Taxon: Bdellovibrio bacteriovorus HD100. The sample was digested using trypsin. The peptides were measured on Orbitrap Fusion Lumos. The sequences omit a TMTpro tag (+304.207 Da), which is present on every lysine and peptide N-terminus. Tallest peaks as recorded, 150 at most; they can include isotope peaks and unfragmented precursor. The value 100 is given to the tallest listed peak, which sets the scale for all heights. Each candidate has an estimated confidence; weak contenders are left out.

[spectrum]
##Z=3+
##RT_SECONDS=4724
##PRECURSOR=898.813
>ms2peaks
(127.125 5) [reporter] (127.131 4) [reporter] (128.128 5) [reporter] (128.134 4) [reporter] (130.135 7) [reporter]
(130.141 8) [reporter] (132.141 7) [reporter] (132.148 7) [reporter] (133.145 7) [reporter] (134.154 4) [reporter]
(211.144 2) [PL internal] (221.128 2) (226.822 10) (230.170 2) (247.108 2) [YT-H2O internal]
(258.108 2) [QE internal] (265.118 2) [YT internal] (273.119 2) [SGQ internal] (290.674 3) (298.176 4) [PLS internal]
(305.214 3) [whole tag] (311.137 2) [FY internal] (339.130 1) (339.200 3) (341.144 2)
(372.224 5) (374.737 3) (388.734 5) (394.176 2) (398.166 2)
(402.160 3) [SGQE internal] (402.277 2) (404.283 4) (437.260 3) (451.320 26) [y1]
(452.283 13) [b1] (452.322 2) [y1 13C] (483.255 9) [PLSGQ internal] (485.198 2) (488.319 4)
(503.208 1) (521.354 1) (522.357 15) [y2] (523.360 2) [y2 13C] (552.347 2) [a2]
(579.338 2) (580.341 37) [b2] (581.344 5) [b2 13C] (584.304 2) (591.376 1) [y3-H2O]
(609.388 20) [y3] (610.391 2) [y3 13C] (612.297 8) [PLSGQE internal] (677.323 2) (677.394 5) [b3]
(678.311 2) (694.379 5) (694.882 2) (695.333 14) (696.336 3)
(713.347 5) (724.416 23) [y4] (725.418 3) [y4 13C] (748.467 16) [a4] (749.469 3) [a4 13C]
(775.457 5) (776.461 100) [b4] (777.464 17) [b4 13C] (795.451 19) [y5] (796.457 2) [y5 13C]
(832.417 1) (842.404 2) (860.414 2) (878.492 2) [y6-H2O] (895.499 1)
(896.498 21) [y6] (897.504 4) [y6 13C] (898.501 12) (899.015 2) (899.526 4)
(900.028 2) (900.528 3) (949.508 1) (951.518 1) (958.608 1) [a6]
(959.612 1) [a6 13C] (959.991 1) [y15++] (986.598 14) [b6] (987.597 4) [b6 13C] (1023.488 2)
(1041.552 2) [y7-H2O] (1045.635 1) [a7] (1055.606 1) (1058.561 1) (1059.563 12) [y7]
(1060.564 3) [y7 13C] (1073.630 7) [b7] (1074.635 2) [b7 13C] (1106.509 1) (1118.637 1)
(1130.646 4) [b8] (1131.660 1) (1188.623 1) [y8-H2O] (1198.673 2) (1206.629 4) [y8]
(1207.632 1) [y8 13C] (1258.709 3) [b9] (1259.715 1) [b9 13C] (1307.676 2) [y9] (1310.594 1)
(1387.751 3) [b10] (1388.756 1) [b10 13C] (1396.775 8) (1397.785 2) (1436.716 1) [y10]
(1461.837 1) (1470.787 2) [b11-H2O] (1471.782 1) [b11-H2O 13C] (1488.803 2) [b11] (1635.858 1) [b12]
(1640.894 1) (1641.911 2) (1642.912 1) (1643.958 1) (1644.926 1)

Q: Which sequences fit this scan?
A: FQPVPLSGQETFYTADSAK
Chance of being right: 99%

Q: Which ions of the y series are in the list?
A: y1, y2, y3, y4, y5, y6, y7, y8, y9, y10 and y15.

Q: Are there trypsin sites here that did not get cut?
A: No.